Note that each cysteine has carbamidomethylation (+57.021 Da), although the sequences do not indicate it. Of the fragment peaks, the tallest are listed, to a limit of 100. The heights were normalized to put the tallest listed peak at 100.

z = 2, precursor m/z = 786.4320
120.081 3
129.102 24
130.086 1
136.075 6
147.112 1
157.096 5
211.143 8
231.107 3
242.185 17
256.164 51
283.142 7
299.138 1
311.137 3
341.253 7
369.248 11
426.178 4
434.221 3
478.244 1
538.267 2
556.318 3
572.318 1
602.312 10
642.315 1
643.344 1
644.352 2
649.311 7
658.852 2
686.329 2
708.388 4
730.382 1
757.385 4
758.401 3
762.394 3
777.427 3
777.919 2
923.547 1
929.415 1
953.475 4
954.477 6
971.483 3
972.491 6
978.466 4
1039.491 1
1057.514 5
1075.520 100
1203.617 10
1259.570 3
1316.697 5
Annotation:
* 147.112 = y1
* 649.311 = y6
* 762.394 = y7
* 978.466 = y9
* 1075.520 = y10
* 538.267 = y10(2+)
* 1203.617 = y11
* 602.312 = y11(2+)
* 1316.697 = y12
* 658.852 = y12(2+)
* 256.164 = b2
* 369.248 = b3
* 923.547 = b8
* 129.102 = y1-H2O
* 130.086 = y1-NH3
* 1057.514 = y10-H2O
* 341.253 = a3
* 777.427 = p-H2O(2+)
* 777.919 = p-NH3(2+)
* 242.185 = internal IK
Possible sequences:
#1 [Carbamyl]-VIIKPSELSENTAK (0.99)
Chemical formula: C68H118N18O24
Error: -4.6 ppm
Intensity explained: 75%
Bonds covered: 7 of 13
Protein: Aldehyde dehydrogenase family 3 member A2 (ALDH3A2, P51648)
Organism: Homo sapiens
Neutral mass: 1570.849 Da

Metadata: Sample from Homo sapiens. Fragmentation: HCD.